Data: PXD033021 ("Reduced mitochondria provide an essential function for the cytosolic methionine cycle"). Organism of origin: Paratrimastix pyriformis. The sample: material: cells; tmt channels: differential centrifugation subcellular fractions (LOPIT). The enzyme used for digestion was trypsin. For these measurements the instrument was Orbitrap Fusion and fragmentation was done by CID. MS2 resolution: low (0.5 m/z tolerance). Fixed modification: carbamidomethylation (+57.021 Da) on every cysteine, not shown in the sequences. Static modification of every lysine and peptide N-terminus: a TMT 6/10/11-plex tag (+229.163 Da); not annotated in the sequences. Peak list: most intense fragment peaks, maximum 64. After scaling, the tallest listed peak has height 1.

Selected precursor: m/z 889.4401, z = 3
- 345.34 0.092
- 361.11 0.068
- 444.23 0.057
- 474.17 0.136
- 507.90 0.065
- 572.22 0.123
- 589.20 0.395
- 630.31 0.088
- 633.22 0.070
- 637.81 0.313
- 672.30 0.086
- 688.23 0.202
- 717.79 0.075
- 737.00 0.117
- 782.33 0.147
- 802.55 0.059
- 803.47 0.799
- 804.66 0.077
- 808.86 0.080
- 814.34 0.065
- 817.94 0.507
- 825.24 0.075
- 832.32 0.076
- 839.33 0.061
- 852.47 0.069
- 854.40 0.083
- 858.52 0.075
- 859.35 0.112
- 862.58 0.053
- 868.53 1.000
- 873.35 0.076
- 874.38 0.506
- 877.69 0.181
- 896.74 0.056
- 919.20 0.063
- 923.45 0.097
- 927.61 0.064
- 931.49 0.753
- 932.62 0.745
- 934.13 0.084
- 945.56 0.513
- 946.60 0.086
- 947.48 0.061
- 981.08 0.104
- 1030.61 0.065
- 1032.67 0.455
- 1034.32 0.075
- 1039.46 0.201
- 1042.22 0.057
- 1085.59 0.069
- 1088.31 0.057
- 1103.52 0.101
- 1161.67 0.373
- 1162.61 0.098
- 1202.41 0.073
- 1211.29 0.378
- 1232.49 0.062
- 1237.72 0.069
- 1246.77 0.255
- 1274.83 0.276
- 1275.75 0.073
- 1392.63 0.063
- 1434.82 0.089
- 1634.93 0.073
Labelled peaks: 345.34 [y_3] | 474.17 [y_4] | 572.22 [y_5-NH3] | 589.20 [y_5] | 630.31 [b_4] | 782.33 [b_12 2+] | 803.47 [y_7] | 804.66 [y_7 isotope] | 808.86 [y_15-H2O 2+ or b_13-H2O 2+] | 814.34 [b_6-H2O] | 817.94 [y_15 2+ or b_13 2+] | 832.32 [b_6] | 852.47 [y_16-H2O 2+] | 859.35 [b_14-H2O 2+] | 868.53 [b_14 2+] | 874.38 [y_8] | 923.45 [b_16-H2O 2+] | 927.61 [b_7-H2O] | 931.49 [y_9] | 945.56 [b_7] | 946.60 [b_7 isotope] | 981.08 [b_17-H2O 2+] | 1030.61 [b_18-H2O 2+] | 1032.67 [b_8 or y_10] | 1039.46 [b_18 2+] | 1085.59 [y_11-H2O] | 1103.52 [y_11] | 1161.67 [b_9 or b_20 2+] | 1211.29 [b_21 2+] | 1232.49 [y_12] | 1237.72 [b_22-H2O 2+] | 1246.77 [b_22 2+ or a_10] | 1274.83 [b_10] | 1275.75 [b_10 isotope] | 1392.63 [y_13] | 1434.82 [b_11]
Candidate: ISSIN(deam)SISELCEATGADVDEVAR, probability 0.95
Modified residues: deamidation on N5
Precursor error: +1.1 ppm
Explained intensity: 73%
Backbone bonds with an ion: 13 of 22
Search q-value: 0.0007